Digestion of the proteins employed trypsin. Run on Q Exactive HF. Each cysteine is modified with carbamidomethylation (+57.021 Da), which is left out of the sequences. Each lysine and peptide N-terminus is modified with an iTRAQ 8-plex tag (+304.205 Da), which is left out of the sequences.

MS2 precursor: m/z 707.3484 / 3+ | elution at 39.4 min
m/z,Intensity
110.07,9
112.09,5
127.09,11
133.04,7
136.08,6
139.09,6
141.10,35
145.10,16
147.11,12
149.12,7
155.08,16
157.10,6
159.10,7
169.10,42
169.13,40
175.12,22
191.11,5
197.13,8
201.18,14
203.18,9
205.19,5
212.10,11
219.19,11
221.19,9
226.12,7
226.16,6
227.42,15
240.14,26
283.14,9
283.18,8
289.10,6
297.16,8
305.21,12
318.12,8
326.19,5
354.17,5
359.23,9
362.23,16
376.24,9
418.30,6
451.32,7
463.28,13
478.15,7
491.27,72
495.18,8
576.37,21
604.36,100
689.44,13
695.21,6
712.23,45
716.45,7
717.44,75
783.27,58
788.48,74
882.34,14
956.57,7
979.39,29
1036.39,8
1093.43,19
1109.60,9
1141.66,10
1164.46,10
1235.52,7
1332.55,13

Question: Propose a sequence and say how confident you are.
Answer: GELLAPAAGGPVAGCCCR
Probability correct: 0.99

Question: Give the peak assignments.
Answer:
175.12 y1+
495.18 y3+
712.23 y5+
783.27 y6+
882.34 y7+
979.39 y8+
1036.39 y9+
1093.43 y10+
1164.46 y11+
1235.52 y12+
1332.55 y13+
362.23 b1+
491.27 b2+
604.36 b3+
717.44 b4+
788.48 b5+
956.57 b7+
1141.66 b10+
318.12 y2-NH3+
478.15 y3-NH3+
695.21 y5-NH3+
463.28 a2+
576.37 a3+
689.44 a4+
127.09 int(GP-CO)
155.08 int(GP)
169.10 int(AP)
169.13 int(PV-CO)
197.13 int(PV)
212.10 int(GGP)
240.14 int(APA)
289.10 int(AGC)
297.16 int(PAAG)
354.17 int(PAAGG)
112.09 Imm-R-NH3
133.04 Imm-C(cam)
305.21 intact tag

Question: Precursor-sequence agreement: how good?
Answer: We calculate m/z 707.3499, so the error is -2.2 ppm.